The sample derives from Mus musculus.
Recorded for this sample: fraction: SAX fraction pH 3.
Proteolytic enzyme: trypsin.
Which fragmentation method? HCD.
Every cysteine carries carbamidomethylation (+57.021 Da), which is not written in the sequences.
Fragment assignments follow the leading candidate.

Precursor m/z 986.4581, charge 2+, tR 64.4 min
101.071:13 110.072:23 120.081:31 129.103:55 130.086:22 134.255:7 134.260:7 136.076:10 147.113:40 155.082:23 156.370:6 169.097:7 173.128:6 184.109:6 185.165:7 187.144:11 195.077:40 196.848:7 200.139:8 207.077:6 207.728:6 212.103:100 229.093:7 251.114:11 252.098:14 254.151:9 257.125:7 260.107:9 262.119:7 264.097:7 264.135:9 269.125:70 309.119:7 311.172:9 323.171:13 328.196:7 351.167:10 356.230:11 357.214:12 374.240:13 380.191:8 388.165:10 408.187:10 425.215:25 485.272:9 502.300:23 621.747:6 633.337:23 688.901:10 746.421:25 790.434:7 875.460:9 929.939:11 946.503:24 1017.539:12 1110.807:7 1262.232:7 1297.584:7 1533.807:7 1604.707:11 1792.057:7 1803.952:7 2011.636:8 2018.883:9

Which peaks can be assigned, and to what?
m/z 147.113: y1+ +K
m/z 374.240: y3+ +QV
m/z 502.300: y4+ +Q
m/z 633.337: y5+ +M
m/z 746.421: y6+ +L
m/z 875.460: y7+ +E
m/z 946.503: y8+ +A
m/z 1017.539: y9+ +A
m/z 1604.707: y15+
m/z 212.103: b2+ +NP
m/z 269.125: b3+ +G
m/z 425.215: b5+ +VG
m/z 129.103: y1-H2O+
m/z 130.086: y1-NH3+
m/z 356.230: y3-H2O+
m/z 357.214: y3-NH3+
m/z 485.272: y4-NH3+
m/z 195.077: b2-NH3+
m/z 251.114: b3-H2O+
m/z 252.098: b3-NH3+
m/z 351.167: b4-NH3+
m/z 408.187: b5-NH3+
m/z 184.109: a2+
m/z 155.082: int(PG)
m/z 229.093: int(GNG)
m/z 254.151: int(PGV)
m/z 257.125: int(QQ)
m/z 260.107: int(MQ)
m/z 311.172: int(PGVG)
m/z 388.165: int(MQQ)
m/z 101.071: Q immonium

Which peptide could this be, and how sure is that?
#1 NPGVGNGDDEAAELMQQVK 0.99

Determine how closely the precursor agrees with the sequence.
The deviation from the calculated m/z of 986.4575 is +0.6 ppm.